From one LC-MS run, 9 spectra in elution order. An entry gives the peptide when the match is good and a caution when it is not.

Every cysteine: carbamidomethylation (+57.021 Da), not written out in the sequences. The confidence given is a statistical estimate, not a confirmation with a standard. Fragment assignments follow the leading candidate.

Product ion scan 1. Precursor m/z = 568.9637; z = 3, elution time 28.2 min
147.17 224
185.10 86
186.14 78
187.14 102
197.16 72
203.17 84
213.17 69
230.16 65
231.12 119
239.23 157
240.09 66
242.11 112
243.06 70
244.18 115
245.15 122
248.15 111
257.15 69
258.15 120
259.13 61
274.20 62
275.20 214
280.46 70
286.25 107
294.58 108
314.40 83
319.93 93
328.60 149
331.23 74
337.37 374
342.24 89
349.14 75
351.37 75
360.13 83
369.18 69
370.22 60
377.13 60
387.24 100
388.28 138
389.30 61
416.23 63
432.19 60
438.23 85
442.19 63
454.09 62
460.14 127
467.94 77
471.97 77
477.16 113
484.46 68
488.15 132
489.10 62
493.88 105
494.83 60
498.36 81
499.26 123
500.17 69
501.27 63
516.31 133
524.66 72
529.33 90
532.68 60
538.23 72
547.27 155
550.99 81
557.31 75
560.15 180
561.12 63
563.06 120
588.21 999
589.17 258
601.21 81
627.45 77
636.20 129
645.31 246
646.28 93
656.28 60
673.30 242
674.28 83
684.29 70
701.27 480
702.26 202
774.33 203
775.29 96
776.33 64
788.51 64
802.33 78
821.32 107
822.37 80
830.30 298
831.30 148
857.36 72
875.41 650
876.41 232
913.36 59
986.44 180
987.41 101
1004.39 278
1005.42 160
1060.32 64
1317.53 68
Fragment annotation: 147.17 = y1, 275.20 = y2, 388.28 = y3, 516.31 = y4, 645.31 = y5, 774.33 = y6, 875.41 = y7, 438.23 = y7++, 1004.39 = y8, 331.23 = b3, 460.14 = b4, 588.21 = b5, 294.58 = b5++, 701.27 = b6, 830.30 = b7, 1060.32 = b9, 1317.53 = b11, 257.15 = y2-H2O, 258.15 = y2-NH3, 498.36 = y4-H2O, 499.26 = y4-NH3, 857.36 = y7-H2O, 986.44 = y8-H2O, 493.88 = y8-H2O++, 442.19 = b4-H2O, 684.29 = b6-NH3, 913.36 = b8-H2O, 432.19 = a4, 673.30 = a6, 563.06 = precursor-H2O+++, 589.17 = b5 isotope, 646.28 = y5 isotope, 702.26 = b6 isotope, 775.29 = y6 isotope, 831.30 = b7 isotope, 876.41 = y7 isotope, 987.41 = y8-H2O isotope, 1005.42 = y8 isotope
Proposed sequence: SSREQIETEEQIKK
Est. probability: 0.99
Alternatives: none
Mods: none | Share of listed intensity explained: 56% | Precursor neutral mass: 1703.869 Da

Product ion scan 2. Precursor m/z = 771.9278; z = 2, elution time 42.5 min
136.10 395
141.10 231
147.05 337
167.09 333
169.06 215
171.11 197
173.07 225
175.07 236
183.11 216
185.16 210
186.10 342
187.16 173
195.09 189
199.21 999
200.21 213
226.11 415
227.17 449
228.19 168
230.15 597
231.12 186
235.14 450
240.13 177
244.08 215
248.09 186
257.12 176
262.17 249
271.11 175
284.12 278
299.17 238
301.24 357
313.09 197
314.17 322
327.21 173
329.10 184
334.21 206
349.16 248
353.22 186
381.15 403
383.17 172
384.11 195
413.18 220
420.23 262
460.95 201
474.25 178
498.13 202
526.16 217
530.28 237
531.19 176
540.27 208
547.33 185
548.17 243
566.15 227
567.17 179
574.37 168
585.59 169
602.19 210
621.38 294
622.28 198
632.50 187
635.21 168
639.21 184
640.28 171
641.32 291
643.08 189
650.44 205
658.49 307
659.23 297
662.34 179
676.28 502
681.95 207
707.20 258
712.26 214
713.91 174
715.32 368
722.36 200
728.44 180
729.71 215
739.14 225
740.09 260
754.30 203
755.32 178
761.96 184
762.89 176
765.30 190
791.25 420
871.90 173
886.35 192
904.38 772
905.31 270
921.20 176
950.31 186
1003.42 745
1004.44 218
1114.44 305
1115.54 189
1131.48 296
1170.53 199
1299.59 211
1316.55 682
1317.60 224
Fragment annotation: 147.05 = y1, 262.17 = y2, 349.16 = y3, 420.23 = y4, 548.17 = y5, 676.28 = y6, 791.25 = y7, 904.38 = y8, 1003.42 = y9, 1131.48 = y10, 1316.55 = y12, 715.32 = y13++, 227.17 = b2, 284.12 = b3, 540.27 = b5, 639.21 = b6, 244.08 = y2-H2O, 886.35 = y8-H2O, 1299.59 = y12-NH3, 199.21 = a2, 384.11 = a4, 621.38 = b6-H2O or y11-H2O++, 659.23 = y6-NH3 or y12++, 905.31 = y8 isotope, 1004.44 = y9 isotope, 1317.60 = y12 isotope
Proposed sequence: IIGQQVLDKQASDK
Est. probability: 0.99
Alternatives: none
Mods: none | Share of listed intensity explained: 36% | Precursor neutral mass: 1541.841 Da

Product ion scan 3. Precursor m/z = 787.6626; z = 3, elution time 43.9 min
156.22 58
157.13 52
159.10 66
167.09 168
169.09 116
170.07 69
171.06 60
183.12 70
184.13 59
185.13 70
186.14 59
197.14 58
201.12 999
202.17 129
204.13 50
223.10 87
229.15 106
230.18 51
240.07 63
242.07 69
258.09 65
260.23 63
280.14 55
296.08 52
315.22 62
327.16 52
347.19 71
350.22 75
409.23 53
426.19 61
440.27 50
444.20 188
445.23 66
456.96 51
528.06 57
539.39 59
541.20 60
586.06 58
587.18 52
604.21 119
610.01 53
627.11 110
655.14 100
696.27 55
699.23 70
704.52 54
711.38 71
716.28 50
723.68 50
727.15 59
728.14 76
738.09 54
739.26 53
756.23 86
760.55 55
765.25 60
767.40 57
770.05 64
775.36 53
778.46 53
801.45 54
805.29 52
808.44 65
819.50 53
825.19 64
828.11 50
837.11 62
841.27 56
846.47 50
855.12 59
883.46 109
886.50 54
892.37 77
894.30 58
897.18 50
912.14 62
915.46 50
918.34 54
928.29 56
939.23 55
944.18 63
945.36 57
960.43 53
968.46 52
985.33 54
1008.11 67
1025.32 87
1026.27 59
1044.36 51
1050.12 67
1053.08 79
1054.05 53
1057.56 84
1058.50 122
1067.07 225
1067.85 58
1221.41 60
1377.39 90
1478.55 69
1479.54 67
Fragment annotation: no ion series assigned
Proposed sequence: no reliable match
Precursor neutral mass: 2359.966 Da

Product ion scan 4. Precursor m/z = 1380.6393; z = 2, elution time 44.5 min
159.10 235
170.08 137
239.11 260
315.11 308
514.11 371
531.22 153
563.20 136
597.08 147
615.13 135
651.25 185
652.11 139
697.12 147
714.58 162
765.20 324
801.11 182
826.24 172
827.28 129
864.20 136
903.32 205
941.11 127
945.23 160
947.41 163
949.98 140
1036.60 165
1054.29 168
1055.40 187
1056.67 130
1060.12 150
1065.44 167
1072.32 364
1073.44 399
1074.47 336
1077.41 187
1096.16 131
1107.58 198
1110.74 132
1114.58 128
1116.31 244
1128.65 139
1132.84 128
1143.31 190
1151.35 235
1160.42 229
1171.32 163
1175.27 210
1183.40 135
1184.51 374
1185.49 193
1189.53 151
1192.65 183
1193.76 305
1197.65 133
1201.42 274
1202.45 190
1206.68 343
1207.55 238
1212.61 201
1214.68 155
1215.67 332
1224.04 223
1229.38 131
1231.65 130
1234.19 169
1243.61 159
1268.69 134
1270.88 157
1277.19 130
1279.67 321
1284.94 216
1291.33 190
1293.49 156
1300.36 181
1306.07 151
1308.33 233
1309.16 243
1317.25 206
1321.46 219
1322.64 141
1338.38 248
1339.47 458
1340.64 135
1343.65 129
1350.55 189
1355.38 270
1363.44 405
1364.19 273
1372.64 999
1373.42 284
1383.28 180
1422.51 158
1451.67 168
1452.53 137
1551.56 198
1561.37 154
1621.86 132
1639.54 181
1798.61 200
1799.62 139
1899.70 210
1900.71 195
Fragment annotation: 514.11 = y4, 651.25 = y5, 765.20 = y6, 1072.32 = y9, 1201.42 = y10, 1338.38 = y11, 1451.67 = y12, 949.98 = y16++, 315.11 = b2, 1422.51 = b12, 1054.29 = y9-H2O, 1321.46 = y11-NH3, 597.08 = b5-NH3, 697.12 = b6-H2O, 945.23 = b8-H2O, 1291.33 = b11-H2O, 1055.40 = y9-NH3 or b18++, 1202.45 = y10 isotope, 1322.64 = y11-NH3 isotope, 1452.53 = y12 isotope
Proposed sequence: WQQGNTFTCSVLHEGLHNHHTEK
Est. probability: 0.99
Alternatives: none
Mods: only the fixed ones | Share of listed intensity explained: 20% | Precursor neutral mass: 2759.264 Da

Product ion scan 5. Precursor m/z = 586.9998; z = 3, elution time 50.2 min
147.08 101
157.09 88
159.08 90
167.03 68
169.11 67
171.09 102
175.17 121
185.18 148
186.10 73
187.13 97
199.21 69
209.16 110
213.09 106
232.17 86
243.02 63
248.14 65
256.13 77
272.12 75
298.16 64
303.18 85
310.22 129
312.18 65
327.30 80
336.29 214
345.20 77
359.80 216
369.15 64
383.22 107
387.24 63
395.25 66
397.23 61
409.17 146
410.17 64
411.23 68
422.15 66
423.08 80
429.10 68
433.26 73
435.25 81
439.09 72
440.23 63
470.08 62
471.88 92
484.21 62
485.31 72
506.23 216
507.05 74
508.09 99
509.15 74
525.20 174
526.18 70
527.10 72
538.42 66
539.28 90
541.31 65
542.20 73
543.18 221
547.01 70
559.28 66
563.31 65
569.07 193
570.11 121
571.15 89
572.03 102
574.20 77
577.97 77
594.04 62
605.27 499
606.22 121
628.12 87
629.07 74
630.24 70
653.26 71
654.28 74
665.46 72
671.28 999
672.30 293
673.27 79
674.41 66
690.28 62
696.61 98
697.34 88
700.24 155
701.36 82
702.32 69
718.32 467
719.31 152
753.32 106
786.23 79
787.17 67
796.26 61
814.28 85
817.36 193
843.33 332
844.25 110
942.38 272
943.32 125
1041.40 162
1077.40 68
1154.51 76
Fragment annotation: 147.08 = y1, 574.20 = y5, 671.28 = y6, 336.29 = y6++, 786.23 = y7, 843.33 = y8, 422.15 = y8++, 942.38 = y9, 471.88 = y9++, 1041.40 = y10, 1154.51 = y11, 577.97 = y11++, 506.23 = b5, 605.27 = b6, 303.18 = b6++, 718.32 = b7, 359.80 = b7++, 817.36 = b8, 409.17 = b8++, 653.26 = y6-H2O, 654.28 = y6-NH3, 700.24 = b7-H2O or b14++, 507.05 = b5 isotope, 606.22 = b6 isotope, 672.30 = y6 isotope, 719.31 = b7 isotope, 844.25 = y8 isotope, 943.32 = y9 isotope
Proposed sequence: HATPVVLVVGDPGRVDK
Est. probability: 0.99
Alternatives: none
Mods: none | Share of listed intensity explained: 48% | Precursor neutral mass: 1757.978 Da

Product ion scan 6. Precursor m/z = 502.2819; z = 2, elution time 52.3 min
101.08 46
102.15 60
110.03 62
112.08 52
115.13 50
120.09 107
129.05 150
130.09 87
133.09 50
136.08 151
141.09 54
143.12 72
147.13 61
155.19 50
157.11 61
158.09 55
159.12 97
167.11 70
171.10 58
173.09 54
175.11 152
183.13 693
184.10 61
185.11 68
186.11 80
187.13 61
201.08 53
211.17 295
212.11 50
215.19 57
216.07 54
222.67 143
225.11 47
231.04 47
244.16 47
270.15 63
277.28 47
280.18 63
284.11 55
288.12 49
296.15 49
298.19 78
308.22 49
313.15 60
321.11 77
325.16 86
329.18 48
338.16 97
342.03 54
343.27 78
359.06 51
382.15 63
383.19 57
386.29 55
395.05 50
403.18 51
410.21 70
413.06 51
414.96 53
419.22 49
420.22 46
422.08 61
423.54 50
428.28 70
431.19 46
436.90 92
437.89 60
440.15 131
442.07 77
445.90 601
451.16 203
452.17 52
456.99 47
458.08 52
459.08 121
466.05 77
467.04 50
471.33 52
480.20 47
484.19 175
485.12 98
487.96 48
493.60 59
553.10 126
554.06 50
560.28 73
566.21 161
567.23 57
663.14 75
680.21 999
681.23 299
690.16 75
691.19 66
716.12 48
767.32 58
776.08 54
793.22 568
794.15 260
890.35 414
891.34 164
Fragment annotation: 175.11 = y1, 338.16 = y2, 451.16 = y3, 566.21 = y4, 680.21 = y5, 793.22 = y6, 890.35 = y7, 445.90 = y7++, 211.17 = b2, 553.10 = b5, 183.13 = a2, 296.15 = a3, 136.08 = imm(Y), 452.17 = y3 isotope, 554.06 = b5 isotope, 567.23 = y4 isotope, 681.23 = y5 isotope, 794.15 = y6 isotope, 891.34 = y7 isotope
Proposed sequence: IPINDIYR
Est. probability: 0.98
Alternatives: none
Mods: none | Share of listed intensity explained: 50% | Precursor neutral mass: 1002.549 Da

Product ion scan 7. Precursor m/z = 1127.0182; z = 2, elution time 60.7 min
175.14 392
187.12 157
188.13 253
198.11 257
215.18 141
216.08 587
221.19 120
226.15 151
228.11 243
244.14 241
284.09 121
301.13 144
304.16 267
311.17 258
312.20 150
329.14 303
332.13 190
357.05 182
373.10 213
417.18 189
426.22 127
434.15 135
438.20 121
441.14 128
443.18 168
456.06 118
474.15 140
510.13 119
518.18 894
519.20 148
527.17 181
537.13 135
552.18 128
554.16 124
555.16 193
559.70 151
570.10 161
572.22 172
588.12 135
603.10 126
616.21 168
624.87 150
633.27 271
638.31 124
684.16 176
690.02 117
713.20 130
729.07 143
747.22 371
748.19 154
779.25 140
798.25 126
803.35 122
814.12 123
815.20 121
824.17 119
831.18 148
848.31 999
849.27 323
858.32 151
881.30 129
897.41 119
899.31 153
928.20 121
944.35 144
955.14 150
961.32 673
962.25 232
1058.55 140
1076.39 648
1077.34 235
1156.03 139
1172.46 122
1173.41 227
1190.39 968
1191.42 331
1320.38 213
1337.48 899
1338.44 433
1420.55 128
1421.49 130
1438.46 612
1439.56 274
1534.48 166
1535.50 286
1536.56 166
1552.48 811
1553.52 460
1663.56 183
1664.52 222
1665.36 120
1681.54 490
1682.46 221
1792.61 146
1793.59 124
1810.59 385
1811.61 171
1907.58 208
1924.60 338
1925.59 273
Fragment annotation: 175.14 = y1, 304.16 = y2, 417.18 = y3, 518.18 = y4, 633.27 = y5, 747.22 = y6, 848.31 = y7, 961.32 = y8, 1076.39 = y9, 1190.39 = y10, 1337.48 = y11, 1438.46 = y12, 1552.48 = y13, 1681.54 = y14, 1810.59 = y15, 1924.60 = y16, 216.08 = b2, 329.14 = b3, 443.18 = b4, 572.22 = b5, 616.21 = y5-NH3, 831.18 = y7-NH3, 944.35 = y8-NH3, 1172.46 = y10-H2O, 1173.41 = y10-NH3, 1320.38 = y11-NH3, 1420.55 = y12-H2O, 1421.49 = y12-NH3, 1535.50 = y13-NH3, 1663.56 = y14-H2O, 1664.52 = y14-NH3, 1792.61 = y15-H2O, 311.17 = b3-H2O, 426.22 = b4-NH3, 554.16 = b5-H2O, 555.16 = b5-NH3, 684.16 = b6-NH3, 798.25 = b7-NH3, 899.31 = b8-NH3, 188.13 = a2, 301.13 = a3, 519.20 = y4 isotope, 748.19 = y6 isotope, 849.27 = y7 isotope, 962.25 = y8 isotope, 1077.34 = y9 isotope, 1191.42 = y10 isotope, 1338.44 = y11 isotope, 1439.56 = y12 isotope, 1536.56 = y13-NH3 isotope, 1553.52 = y13 isotope, 1665.36 = y14-NH3 isotope, 1682.46 = y14 isotope, 1793.59 = y15-H2O isotope, 1811.61 = y15 isotope, 1925.59 = y16 isotope
Proposed sequence: NTLNEENTFNDITNDTIER
Est. probability: 0.99
Alternatives: none
Mods: none | Share of listed intensity explained: 73% | Precursor neutral mass: 2252.022 Da

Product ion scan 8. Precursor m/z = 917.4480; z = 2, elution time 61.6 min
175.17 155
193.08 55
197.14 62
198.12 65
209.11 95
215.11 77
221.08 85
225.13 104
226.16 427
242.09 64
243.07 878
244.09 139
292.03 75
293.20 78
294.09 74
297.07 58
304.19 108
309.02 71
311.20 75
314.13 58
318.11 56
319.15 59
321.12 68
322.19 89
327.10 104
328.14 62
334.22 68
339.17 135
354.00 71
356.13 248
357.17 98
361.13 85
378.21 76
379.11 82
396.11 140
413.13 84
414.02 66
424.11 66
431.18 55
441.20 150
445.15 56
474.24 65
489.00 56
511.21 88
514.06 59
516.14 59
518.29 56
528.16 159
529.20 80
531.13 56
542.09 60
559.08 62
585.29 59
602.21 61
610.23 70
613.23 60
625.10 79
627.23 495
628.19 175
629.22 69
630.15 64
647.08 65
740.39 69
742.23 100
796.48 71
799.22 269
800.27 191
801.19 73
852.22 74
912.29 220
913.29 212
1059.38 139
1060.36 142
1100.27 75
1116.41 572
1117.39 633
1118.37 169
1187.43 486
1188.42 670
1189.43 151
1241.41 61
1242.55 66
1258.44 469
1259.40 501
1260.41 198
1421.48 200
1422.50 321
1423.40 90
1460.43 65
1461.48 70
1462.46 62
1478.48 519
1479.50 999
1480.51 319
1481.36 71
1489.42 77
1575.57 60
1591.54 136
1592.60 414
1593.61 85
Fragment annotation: 175.17 = y1, 304.19 = y2, 441.20 = y3, 528.16 = y4, 627.23 = y5, 742.23 = y6, 799.22 = y7, 912.29 = y8, 1059.38 = y9, 1116.41 = y10, 1187.43 = y11, 1258.44 = y12, 1421.48 = y13, 1478.48 = y14, 1591.54 = y15, 243.07 = b2, 356.13 = b3, 413.13 = b4, 647.08 = b6, 424.11 = y3-NH3, 610.23 = y5-NH3, 1241.41 = y12-NH3, 1461.48 = y14-NH3, 339.17 = b3-NH3, 396.11 = b4-NH3, 559.08 = b5-NH3, 215.11 = a2, 628.19 = y5 isotope, 1462.46 = y14-NH3 isotope
Proposed sequence: NQIGYAAGFLGDVSHER
Est. probability: 0.99
Alternatives: none
Mods: none | Share of listed intensity explained: 40% | Precursor neutral mass: 1832.881 Da

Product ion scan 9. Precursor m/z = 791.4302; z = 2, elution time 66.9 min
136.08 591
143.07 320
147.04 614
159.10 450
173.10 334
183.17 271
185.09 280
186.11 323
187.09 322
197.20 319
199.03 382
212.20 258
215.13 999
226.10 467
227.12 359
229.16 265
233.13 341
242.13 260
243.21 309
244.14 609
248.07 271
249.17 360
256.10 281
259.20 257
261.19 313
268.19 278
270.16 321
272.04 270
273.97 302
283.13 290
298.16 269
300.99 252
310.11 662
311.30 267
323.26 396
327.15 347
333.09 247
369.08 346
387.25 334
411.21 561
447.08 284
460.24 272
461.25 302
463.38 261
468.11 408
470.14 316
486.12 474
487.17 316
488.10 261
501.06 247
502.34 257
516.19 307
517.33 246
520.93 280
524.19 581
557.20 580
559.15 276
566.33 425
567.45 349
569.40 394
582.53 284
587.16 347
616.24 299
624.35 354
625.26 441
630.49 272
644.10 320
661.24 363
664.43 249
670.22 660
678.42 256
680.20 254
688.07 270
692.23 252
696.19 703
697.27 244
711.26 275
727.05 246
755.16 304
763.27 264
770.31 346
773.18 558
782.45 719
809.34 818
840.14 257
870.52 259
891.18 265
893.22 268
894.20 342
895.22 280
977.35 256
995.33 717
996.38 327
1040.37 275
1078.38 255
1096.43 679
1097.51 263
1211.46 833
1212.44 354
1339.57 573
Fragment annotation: 147.04 = y1, 310.11 = y2, 411.21 = y3, 524.19 = y4, 625.26 = y5, 696.19 = y6, 809.34 = y7, 995.33 = y8, 1096.43 = y9, 1211.46 = y10, 1339.57 = y11, 670.22 = y11++, 727.05 = y12++, 486.12 = b4, 587.16 = b5, 773.18 = b6, 468.11 = b4-H2O, 1040.37 = b9-H2O, 215.13 = a2, 559.15 = a5, 782.45 = precursor-H2O++, 136.08 = imm(Y), 159.10 = imm(W), 697.27 = y6 isotope, 996.38 = y8 isotope, 1097.51 = y9 isotope, 1212.44 = y10 isotope
Proposed sequence: EIKDTWLATLTYK
Est. probability: 0.99
Alternatives: none
Mods: none | Share of listed intensity explained: 39% | Precursor neutral mass: 1580.846 Da

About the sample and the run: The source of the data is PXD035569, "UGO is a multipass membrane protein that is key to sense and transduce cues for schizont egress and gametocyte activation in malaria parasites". Sample source (organism): Plasmodium berghei ANKA. Experimental condition: strain: ANKA; material: purified gametocytes; extract: co-immunoprecipitation, on-bead trypsin digest. The proteins were cleaved with trypsin. Instrument used: Orbitrap Fusion Lumos. MS2 resolution: low (0.5 m/z tolerance).